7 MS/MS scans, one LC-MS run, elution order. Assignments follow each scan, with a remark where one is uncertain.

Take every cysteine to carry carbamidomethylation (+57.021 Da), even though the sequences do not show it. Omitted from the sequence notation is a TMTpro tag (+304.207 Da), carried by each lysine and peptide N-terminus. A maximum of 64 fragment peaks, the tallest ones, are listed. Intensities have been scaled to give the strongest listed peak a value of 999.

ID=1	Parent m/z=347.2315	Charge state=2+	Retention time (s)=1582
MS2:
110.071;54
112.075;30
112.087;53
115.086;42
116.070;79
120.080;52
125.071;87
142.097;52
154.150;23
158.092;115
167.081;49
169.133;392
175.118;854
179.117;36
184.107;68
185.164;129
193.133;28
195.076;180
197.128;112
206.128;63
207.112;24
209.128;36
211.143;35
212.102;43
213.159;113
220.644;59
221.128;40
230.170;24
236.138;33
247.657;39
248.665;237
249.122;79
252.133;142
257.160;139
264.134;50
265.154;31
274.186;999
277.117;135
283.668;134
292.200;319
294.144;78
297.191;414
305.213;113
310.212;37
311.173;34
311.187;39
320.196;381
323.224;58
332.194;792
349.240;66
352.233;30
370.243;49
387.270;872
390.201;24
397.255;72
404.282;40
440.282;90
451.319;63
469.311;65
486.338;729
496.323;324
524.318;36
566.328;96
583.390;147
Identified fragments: none
Peptide call: none found
Measured neutral mass: 692.448 Da

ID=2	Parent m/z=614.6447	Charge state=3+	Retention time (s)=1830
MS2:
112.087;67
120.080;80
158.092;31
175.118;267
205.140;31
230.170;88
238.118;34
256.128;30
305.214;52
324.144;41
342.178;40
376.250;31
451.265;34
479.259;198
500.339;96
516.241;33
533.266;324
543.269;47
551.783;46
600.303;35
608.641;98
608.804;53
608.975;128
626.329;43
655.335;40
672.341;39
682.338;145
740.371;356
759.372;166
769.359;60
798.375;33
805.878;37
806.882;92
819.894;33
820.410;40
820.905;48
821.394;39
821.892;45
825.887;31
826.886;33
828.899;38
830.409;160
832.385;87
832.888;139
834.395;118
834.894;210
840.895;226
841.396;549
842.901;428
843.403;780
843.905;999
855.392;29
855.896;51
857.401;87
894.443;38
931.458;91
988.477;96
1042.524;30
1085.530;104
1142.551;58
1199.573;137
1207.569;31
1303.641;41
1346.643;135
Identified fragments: none
Peptide call: unknown
Measured neutral mass: 1840.912 Da

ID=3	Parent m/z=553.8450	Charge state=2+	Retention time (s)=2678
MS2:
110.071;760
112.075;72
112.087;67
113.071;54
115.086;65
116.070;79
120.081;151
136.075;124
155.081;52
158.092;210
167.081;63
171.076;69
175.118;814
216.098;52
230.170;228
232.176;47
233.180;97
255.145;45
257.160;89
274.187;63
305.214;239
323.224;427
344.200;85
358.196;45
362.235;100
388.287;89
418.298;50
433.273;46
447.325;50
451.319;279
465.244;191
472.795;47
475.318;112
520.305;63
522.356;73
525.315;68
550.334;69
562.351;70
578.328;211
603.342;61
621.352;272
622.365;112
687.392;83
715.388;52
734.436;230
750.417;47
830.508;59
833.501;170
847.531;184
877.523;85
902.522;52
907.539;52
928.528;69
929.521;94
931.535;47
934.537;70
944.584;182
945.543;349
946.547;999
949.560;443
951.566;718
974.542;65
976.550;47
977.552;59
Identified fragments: 112.087 [immonium R-NH3], 158.092 [y1-NH3], 175.118 [y1], 257.160 [y2-NH3], 274.187 [y2], 305.214 [intact tag], 520.305 [b2], 603.342 [b3-H2O], 621.352 [b3], 734.436 [b4], 833.501 [b5]
Peptide call: TNTLVVR, probability 0.70
Measured neutral mass: 1105.675 Da

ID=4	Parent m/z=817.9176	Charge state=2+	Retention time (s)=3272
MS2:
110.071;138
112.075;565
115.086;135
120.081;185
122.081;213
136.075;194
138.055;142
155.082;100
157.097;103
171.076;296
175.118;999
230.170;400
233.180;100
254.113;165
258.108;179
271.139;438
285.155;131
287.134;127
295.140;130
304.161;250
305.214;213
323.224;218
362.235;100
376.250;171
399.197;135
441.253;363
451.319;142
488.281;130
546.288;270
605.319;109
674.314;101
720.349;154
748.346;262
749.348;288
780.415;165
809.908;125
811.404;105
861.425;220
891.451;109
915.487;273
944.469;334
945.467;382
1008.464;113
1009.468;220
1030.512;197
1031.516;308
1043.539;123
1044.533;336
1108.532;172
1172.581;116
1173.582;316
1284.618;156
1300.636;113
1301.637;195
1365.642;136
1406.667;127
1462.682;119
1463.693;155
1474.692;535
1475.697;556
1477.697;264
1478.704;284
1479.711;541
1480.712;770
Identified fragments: 175.118 [y1], 287.134 [y2-NH3], 304.161 [y2], 305.214 [intact tag], 376.250 [b1], 488.281 [y4], 605.319 [b3], 720.349 [b4], 915.487 [y8], 1030.512 [y9]
Peptide call: ANDDVAQEIAER, probability 0.75
Measured neutral mass: 1633.821 Da

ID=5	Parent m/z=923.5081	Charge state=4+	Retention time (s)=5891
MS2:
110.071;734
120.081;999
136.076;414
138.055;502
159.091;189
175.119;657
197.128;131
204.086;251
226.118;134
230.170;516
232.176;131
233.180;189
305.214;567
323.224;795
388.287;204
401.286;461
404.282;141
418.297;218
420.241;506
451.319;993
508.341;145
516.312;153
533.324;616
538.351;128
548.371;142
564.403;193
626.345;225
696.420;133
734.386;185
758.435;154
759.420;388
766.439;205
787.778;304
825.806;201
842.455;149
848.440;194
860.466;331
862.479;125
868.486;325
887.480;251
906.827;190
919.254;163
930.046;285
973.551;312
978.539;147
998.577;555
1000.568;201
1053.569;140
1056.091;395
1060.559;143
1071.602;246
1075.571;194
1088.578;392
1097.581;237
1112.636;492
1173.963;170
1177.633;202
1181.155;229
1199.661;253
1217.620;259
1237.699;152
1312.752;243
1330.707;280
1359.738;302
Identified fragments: none
Peptide call: no peptide assigned
Measured neutral mass: 3690.003 Da

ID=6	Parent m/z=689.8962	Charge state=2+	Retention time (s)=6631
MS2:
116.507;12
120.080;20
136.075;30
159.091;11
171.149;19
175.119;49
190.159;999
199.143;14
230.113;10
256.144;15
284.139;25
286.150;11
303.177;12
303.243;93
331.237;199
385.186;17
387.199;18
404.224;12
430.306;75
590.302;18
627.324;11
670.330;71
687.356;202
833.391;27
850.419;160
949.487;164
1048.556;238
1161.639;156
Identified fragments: none
Peptide call: no peptide assigned
Measured neutral mass: 1377.778 Da

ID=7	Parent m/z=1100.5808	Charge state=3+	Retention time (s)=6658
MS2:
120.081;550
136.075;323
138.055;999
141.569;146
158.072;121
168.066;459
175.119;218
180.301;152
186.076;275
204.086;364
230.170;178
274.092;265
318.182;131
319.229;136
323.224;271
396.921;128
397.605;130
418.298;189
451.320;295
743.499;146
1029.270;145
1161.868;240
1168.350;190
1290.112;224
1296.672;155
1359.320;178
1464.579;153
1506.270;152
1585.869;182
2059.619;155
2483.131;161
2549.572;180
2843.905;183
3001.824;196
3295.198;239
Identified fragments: none
Peptide call: not identified
Measured neutral mass: 3298.721 Da

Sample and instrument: The sample was taken from Homo sapiens. Protein digestion was performed with trypsin. Spectra were acquired by HCD fragmentation; the instrument was Orbitrap Exploris 480.